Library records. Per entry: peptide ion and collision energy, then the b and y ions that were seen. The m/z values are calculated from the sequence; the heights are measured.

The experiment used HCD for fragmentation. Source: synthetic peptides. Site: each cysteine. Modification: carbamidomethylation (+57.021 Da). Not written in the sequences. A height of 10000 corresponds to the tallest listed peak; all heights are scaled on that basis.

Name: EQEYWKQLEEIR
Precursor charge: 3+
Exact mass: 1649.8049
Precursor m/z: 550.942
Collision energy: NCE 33
          m/z интенсивность     отнесение
      175.119          2551            y1
      258.108          1354            b2
      288.203          6411            y2
      330.190           326         y5 2+
      387.151           359            b3
      394.219           115         y6 2+
      417.246          4441            y3
      458.267          5571         y7 2+
      546.288          9556            y4
      551.306          5664         y8 2+
      632.838          3110         y9 2+
      659.372          9009            y5
      697.359          3936        y10 2+
      761.388           204        y11 2+
      787.431         10000            y6
      864.389           341            b6
      915.526          3835            y7
      992.447           228            b7
     1101.605           861            y8

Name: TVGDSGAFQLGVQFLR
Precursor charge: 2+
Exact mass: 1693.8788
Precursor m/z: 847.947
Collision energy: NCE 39
          m/z интенсивность     отнесение
      175.119         10000            y1
      201.123          3137            b2
      258.145           823            b3
      288.203           997            y2
      435.271          1011            y3
      563.330           970            y4
      719.420          2739            y6
      832.504          1899            y7
      960.562          1654            y8
     1107.631          1660            y9
     1322.722           887           y12
     1437.749           759           y13
     1494.770          1182           y14

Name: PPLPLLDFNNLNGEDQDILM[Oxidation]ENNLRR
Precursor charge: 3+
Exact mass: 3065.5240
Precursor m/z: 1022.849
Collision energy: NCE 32
          m/z интенсивность     отнесение
      175.119          3145            y1
      195.113          3550            b2
      308.197         10000            b3
      336.699          1301         y5 2+
      401.220           665         y6 2+
      405.250           798            b4
      518.334          1274            b5
      587.822          3181         y9 2+
      631.418          1200            b6
      672.390           587            y5
      709.364          3640        y11 2+
      746.445          2217            b7
      766.878           583        y12 2+
      859.910           812        y14 2+
      916.931           813        y15 2+
     1087.516           920        y18 2+
     1121.599           757           b10
     1161.051          2236        y19 2+
     1218.564          1921        y20 2+
     1234.683           763           b11
     1275.106          1395        y21 2+
     1331.648           544        y22 2+
     1380.174          4519        y23 2+
     1405.747           778           b13
     1436.717           648        y24 2+
     1649.817           914           b15

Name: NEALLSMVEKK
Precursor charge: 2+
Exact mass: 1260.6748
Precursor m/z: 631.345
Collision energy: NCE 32
          m/z интенсивность     отнесение
      147.113          1744            y1
      244.093         10000            b2
      275.208          1943            y2
      315.130          8652            b3
      404.250          1102            y3
      417.741           350         y7 2+
      428.214          2109            b4
      474.283           252         y8 2+
      503.319           687            y4
      509.802          1005         y9 2+
      541.298           431            b5
      558.292           209        b10 2+
      634.359          1158            y5
      721.391          5293            y6
      834.475          6230            y7
      858.439           159            b8
      947.559          4167            y8
     1018.597          5396            y9
     1147.639           139           y10